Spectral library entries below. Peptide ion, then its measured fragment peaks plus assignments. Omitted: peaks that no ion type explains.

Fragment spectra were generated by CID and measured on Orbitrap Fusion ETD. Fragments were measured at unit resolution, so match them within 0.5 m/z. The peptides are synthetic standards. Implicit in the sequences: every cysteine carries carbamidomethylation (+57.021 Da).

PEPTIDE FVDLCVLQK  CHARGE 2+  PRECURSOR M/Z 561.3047
219.21 266 a2
247.18 170 b2
275.20 31 y2
362.20 138 b3
363.21 21 b3 iso1
388.30 59 y3
389.27 19 y3 iso1
447.34 81 a4
475.30 87 b4
476.26 22 b4 iso1
487.47 68 y4
488.33 23 y4 iso1
635.33 24 b5
647.40 255 y5
648.36 64 y5 iso1
734.41 46 b6
735.46 20 b6 iso1
760.51 132 y6
761.52 44 y6 iso1
847.49 67 b7
848.51 26 b7 iso1
875.52 999 y7
876.48 400 y7 iso1
974.61 37 y8
975.55 128 b8
976.56 54 b8 iso1
How sure: 99%

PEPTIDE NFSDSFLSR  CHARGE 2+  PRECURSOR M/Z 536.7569
175.14 25 y1
234.14 302 a2
262.13 362 y2 or b2
331.14 12 b3-H2O
349.16 38 b3
375.20 52 y3
464.12 38 b4
479.86 106 y8++
522.40 46 y4
523.44 11 y4 iso1
528.00 699 p-H2O++
551.26 16 b5
609.35 67 y5
610.44 21 y5 iso1
698.27 19 b6
724.41 150 y6
725.44 50 y6 iso1
811.43 999 y7
812.44 371 y7 iso1
How sure: 99%

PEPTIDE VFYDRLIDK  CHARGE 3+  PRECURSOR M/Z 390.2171
120.12 50 imm F
219.15 234 a2
247.10 139 b2
380.41 35 y6++
461.76 999 y7++
535.57 642 y8++
How sure: 99%

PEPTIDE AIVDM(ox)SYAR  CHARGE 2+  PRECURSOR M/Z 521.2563
157.16 110 a2 or y1-H2O
175.20 32 y1
185.11 187 b2
246.18 69 y2
284.26 98 b3
399.25 50 b4
409.24 53 y3
429.36 999 y7++
496.32 127 y4
497.38 43 y4 iso1
512.20 659 p-H2O++
546.25 54 b5
633.38 29 b6
643.30 102 y5
644.35 43 y5 iso1
758.37 539 y6
759.34 165 y6 iso1
796.37 41 b7
857.42 713 y7
858.37 253 y7 iso1
867.44 47 b8
How sure: 99%

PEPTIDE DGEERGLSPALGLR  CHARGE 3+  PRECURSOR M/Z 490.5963
313.95 999 y6++
345.29 235 y3
357.34 950 y7++
379.19 239 b7++
422.91 436 b8++
458.43 214 y4
484.78 564 p-H2O+++
506.90 183 b10++
563.50 288 b11++
584.98 172 y11++
626.42 392 y6
713.45 138 y7
757.40 134 b7
844.41 254 b8
845.44 149 b8 iso1
How sure: 99%

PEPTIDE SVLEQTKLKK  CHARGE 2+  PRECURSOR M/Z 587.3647
187.22 80 b2
275.22 57 y2
300.23 76 b3
388.30 89 y3
437.96 66 y7++
485.52 173 y8-H2O++
494.52 847 y8++
514.46 85 b9++
516.38 84 y4
539.46 69 b5-H2O
578.20 999 p-H2O++
599.41 60 y5-H2O
617.48 135 y5
658.37 68 b6
727.51 63 y6-H2O
728.48 123 y6-NH3
745.54 230 y6
746.54 79 y6 iso1
786.48 68 b7
856.53 64 y7-H2O
874.58 292 y7
875.60 107 y7 iso1
881.53 82 b8-H2O
899.55 363 b8
900.50 125 b8 iso1
987.66 267 y8
988.64 132 y8 iso1
1027.62 440 b9
1028.63 179 b9 iso1
How sure: 99%